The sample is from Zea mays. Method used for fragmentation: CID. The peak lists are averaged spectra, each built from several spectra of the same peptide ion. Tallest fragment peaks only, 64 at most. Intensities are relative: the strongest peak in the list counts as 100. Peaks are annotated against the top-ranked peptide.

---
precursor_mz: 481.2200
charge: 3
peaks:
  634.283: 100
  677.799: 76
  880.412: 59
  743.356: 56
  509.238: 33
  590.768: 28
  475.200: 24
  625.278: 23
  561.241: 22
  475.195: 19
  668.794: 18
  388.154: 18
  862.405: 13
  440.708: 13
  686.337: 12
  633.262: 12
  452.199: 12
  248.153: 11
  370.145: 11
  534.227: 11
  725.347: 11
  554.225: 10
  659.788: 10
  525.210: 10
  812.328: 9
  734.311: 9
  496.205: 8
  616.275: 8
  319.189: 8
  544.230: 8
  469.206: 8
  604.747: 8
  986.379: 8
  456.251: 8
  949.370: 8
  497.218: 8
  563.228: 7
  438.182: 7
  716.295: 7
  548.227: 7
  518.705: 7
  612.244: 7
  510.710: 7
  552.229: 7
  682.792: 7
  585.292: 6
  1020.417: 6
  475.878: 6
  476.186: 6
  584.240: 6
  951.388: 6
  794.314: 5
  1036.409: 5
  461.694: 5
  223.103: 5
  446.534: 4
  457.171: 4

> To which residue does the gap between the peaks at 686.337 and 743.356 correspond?
Here the gap is 57.019, a match for glycine (G) with its residue mass of 57.021.

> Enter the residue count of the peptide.
Residue count: 13.

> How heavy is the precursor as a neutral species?
1440.638 Da, calculated as (m/z − 1.00728) × 3.

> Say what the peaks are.
  248.153 y2 +TK
  319.189 y3 +A
  456.251 y4 +H
  585.292 y5 +E
  686.337 y6 +T
  743.356 y7 +G
  880.412 y8 +H
  440.708 y8²⁺
  509.238 y9²⁺ +H
  590.768 y10²⁺ +Y
  634.283 y11²⁺ +S
  677.799 y12²⁺ +S
  452.199 y12³⁺
  986.379 b9
  725.347 y7-H2O
  862.405 y8-H2O
  625.278 y11-H2O²⁺
  668.794 y12-H2O²⁺
  370.145 int. SYH-H2O
  388.154 int. SYH
  438.182 int. YHH
  525.210 int. SYHH

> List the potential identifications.
SSSYHHGTEHATK, 0.99